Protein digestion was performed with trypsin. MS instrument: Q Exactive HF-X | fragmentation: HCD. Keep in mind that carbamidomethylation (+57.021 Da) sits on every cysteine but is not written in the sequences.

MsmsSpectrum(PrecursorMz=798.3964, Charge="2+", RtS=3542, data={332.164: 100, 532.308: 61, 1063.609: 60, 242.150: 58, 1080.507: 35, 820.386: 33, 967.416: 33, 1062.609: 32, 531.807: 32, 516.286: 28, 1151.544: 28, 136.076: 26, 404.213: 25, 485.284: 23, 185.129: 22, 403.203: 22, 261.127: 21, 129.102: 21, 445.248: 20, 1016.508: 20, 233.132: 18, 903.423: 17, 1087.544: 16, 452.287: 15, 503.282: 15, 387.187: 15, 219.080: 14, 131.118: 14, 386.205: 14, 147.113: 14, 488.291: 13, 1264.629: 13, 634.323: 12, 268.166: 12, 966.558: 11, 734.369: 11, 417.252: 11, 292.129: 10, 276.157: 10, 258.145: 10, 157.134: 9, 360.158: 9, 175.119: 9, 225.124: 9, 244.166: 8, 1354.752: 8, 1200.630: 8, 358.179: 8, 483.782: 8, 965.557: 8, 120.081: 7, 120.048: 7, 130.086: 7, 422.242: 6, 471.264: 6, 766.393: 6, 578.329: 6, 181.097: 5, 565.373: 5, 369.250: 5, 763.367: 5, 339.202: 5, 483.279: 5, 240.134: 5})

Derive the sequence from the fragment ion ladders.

Precursor m/z = 798.3964, charge = 2+, neutral mass = 1594.778 Da.

Take water plus a proton (19.018) as the start and read the y series from the C-terminus:
y1 147.113: +128.095 = K
y2 276.157: +129.044 = E
y3 404.213: +128.056 = Q
y4 503.282: +99.069 = V
y5 634.323: +131.041 = M
y6 763.367: +129.044 = E
y7 820.386: +57.019 = G
y8 967.416: +147.030 = M(+15.99)
y9 1080.507: +113.091 = L/I
y10 1151.544: +71.037 = A
y11 1264.629: +113.085 = L/I
Last y -> MH+ (whole peptide): 331.16 = a gap, not read here

Reading from the N-terminal end, the b series starts at a proton (1.007):
b2 185.129: +184.122 = a gap that fits A + L/I (order open)
b3 332.164: +147.035 = M(+15.99)
b4 445.248: +113.084 = L/I
b5 516.286: +71.038 = A

Result: {184.122}M[Oxidation]LALM[Oxidation]GEMVQEK, incomplete where a mass is shown. Leu and Ile weigh the same, so both are written L.

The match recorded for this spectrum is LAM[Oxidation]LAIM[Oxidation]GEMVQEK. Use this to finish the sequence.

Gap 184.122 -> LA (184.121)
Calculated mass 1594.777 Da; observed 1594.778 Da.

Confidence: 0.99
Assigned peaks:
ion	m/z
b3	332.164
y9	1080.507
y7	820.386
y8	967.416
b5	516.286
y10	1151.544
y3	404.213
b2	185.129
int. AM[Oxidation]LA	403.203
y1-H2O	129.102
b4	445.248
y9-CH4SO	1016.508
y8-CH4SO	903.423
y10-CH4SO	1087.544
b5-CH4SO	452.287
y4	503.282
y3-NH3	387.187
y3-H2O	386.205
y1	147.113
a5	488.291
y11	1264.629
y5	634.323
b3-CH4SO	268.166
a4	417.252
y2	276.157
y2-H2O	258.145
a2	157.134
int. EMV	360.158
y11-CH4SO	1200.630
y1-NH3	130.086
prec-CH4SO++	766.393
b6-CH4SO	565.373
y6	763.367